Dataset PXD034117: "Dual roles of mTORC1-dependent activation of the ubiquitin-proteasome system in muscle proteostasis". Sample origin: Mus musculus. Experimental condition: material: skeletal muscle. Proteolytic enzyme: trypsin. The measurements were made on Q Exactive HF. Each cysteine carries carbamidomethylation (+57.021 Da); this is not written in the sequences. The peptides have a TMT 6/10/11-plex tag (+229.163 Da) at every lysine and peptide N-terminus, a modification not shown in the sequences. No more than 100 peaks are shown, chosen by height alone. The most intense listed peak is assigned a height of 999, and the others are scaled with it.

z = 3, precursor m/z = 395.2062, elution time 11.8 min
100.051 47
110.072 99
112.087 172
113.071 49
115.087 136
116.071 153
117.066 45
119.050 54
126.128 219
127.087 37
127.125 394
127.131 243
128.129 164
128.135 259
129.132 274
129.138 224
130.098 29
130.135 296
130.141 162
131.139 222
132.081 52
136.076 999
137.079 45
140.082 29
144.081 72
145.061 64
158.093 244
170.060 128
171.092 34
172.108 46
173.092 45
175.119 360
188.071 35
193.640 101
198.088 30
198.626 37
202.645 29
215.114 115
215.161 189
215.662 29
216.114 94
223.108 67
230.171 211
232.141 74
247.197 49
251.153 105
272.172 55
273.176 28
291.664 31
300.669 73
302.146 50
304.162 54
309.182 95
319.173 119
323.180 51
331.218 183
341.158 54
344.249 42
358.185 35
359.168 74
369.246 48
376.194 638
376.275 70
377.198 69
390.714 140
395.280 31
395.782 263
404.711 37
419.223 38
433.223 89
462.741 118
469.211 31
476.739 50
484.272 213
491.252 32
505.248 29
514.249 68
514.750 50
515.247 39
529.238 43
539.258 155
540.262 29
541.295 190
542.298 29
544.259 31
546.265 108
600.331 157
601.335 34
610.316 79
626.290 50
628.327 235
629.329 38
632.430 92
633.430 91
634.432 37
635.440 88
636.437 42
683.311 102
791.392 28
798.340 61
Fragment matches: y1 +R (175.119), y2 +G (232.141), y3 +S (319.173), y4 +G (376.194), y5 +Y (539.258), y6 +S (626.290), y7 +G (683.311), y8 +D (798.340), b1^2 +R (193.640), b2^2 +D (251.153), b4^2 +GS (323.180), b5^2 +Y (404.711), b6^2 +G (433.223), b7^2 +S (476.739), b8^2 +G (505.248), y1-NH3 (158.093), y2-NH3 (215.114), y3-NH3 (302.146), y4-H2O (358.185), y4-NH3 (359.168), b2-NH3 (484.272), b3-NH3 (541.295), b4-NH3 (628.327), b5-NH3 (791.392), internal GS-CO (117.066), internal GS (145.061), immonium R-NH3 (112.087), immonium Y (136.076), tag ion (230.171), reporter ion (126.128), reporter ion (127.125), reporter ion (127.131), reporter ion (128.129), reporter ion (128.135), reporter ion (129.132), reporter ion (129.138), reporter ion (130.135), reporter ion (130.141), reporter ion (131.139), immonium Y M+1 (137.079), y4 M+1 (377.198), y5 M+1 (540.262), b3-NH3 M+1 (542.298), b4-NH3 M+1 (629.329)
Match: RDGSYGSGR (prob. 0.99)
Theoretical neutral mass: 1182.5944 Da; Order taken from the database: none